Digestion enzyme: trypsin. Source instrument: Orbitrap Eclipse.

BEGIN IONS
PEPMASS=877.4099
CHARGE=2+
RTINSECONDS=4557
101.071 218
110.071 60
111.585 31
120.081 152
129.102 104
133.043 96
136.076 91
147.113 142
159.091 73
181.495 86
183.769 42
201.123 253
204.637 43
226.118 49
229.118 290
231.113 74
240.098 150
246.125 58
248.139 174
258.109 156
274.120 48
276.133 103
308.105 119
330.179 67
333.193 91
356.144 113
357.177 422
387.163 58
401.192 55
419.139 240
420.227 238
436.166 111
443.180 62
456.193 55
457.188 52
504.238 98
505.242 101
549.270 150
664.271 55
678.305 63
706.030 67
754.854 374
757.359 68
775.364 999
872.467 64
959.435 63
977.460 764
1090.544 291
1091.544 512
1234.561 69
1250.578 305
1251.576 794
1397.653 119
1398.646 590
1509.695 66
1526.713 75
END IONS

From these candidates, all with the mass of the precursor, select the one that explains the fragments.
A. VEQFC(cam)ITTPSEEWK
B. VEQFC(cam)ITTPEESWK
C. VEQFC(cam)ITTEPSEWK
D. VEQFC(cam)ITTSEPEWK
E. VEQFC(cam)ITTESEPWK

B, sequence VEQFC(cam)ITTPEESWK.

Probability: 99%
Fragment annotation: imm Q = 101.07, imm F = 120.08, y1-H2O = 129.10, imm C(cam) = 133.04, y1 = 147.11, imm W = 159.09, a2 = 201.12, b2 = 229.12, int(EQ-H2O) = 240.10, int(QF-CO) = 248.14, int(EQ) = 258.11, int(C(cam)I) = 274.12, int(QF) = 276.13, int(FC(cam)) = 308.11, y2 = 333.19, int(PEE) = 356.14, b3 = 357.18, y3 = 420.23, int(QFC(cam)) = 436.17, int(PEES) = 443.18, b4 = 504.24, y4 = 549.27, b5 = 664.27, y5 = 678.31, y12-NH3^2 = 754.85, y6-H2O = 757.36, y6 = 775.36, y8-H2O = 959.44, y8 = 977.46, y9 = 1090.54, y10 = 1250.58, y11 = 1397.65